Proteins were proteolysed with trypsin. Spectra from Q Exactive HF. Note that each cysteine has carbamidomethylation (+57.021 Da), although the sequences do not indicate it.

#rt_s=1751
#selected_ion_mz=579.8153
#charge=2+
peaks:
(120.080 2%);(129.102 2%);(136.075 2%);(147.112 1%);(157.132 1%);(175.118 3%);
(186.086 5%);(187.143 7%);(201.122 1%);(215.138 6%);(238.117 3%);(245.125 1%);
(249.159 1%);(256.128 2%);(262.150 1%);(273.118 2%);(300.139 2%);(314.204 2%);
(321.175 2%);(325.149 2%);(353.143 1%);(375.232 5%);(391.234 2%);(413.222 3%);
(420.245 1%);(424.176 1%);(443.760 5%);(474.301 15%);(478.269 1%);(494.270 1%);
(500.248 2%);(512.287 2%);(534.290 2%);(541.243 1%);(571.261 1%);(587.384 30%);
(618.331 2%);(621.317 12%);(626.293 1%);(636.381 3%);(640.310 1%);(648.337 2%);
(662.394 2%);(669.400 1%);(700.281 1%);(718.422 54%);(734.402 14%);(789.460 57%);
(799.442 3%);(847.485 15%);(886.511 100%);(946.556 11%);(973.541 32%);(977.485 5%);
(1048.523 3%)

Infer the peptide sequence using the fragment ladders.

The neutral mass is 1157.616 Da for the 2+ precursor at m/z 579.8153.

Start at 19.018 (water plus a proton) and follow the y series from the C-terminus:
y1 175.118: +156.100 = R
y2 262.150: +87.032 = S
y3 375.232: +113.082 = L/I
y4 474.301: +99.069 = V
y5 587.384: +113.083 = L/I
y6 718.422: +131.038 = M
y7 789.460: +71.038 = A
y8 886.511: +97.051 = P
y9 973.541: +87.030 = S
What remains between the final y ion and the whole peptide (MH+)? 185.08 = a gap (could be A + N, or G + Q, in either order)

Reading the b ions from the N-terminus, with a proton (1.007) as the start:
b2 186.086: +185.079 = a gap (could be A + N, or G + Q, in either order)
b3 273.118: +87.032 = S

These singly charged ions give only part of the sequence: <gap 185.079>SPAMLVLSR. Mass does not tell L from I, so L stands for either.

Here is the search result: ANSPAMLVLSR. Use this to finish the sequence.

AN accounts for the 185.079 gap (calc. 185.080).
Peptide mass: 1157.623 Da (calculated).

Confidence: secure
Ion assignments: 175.118 -> y1 +R; 262.150 -> y2 +S; 375.232 -> y3 +L; 474.301 -> y4 +V; 587.384 -> y5 +L; 718.422 -> y6 +M; 789.460 -> y7 +A; 886.511 -> y8 +P; 443.760 -> y8^2; 973.541 -> y9 +S; 186.086 -> b2 +AN; 273.118 -> b3 +S; 478.269 -> y9-18^2; 353.143 -> b4-17; 424.176 -> b5-17; 245.125 -> a3; 201.122 -> LS internal; 238.117 -> SPA-18 internal; 256.128 -> SPA internal; 413.222 -> PAML internal; 512.287 -> PAMLV internal